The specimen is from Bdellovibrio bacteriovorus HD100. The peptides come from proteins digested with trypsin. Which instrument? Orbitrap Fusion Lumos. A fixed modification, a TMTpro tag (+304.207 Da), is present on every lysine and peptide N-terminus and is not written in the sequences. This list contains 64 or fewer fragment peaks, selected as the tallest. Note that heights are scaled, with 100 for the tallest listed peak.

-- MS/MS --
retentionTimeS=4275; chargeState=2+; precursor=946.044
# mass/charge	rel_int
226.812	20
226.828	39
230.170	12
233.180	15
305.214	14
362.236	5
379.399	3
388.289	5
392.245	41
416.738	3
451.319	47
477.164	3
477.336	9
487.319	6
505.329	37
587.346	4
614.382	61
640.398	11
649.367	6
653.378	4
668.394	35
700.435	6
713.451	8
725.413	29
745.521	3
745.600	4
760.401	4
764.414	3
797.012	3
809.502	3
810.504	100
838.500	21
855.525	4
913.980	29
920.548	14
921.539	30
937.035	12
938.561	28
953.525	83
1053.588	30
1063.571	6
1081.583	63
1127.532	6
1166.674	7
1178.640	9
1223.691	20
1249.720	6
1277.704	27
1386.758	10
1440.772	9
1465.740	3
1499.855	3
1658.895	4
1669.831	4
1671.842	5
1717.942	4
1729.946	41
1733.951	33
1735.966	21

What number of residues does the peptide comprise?
Length: 11 residues.

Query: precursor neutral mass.
Neutral mass = 2 × (m/z − 1.00728) = 1890.073 Da.

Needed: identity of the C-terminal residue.
K, lysine.

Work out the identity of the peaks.
y1 = 451.319, y2 = 614.382, y3 = 713.451, y4 = 810.504, y5 = 938.561, y6 = 1053.588, y7 = 1166.674, y8 = 1223.691, y9 = 1386.758, b1 = 392.245, b2 = 505.329, b3 = 668.394, b4 = 725.413, b5 = 838.500, b6 = 953.525, b7 = 1081.583, b8 = 1178.640, b9 = 1277.704, b10 = 1440.772, y5-NH3 = 921.539, b2-H2O = 487.319, b7-H2O = 1063.571, a2 = 477.336, a3 = 640.398, precursor-H2O^2+ = 937.035, whole tag = 305.214

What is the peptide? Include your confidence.
SLYGLDQPVYK (firm)

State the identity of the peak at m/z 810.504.
m/z 810.504 is labelled y4, which refers to the last 4 residues (PVYK), charge 1+.

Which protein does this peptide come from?
Dipeptide transport system permease protein DppB (appB, Q6ML30), residues 55 to 65.

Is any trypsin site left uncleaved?
None present.

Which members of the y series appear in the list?
y1, y2, y3, y4, y5, y6, y7, y8 and y9.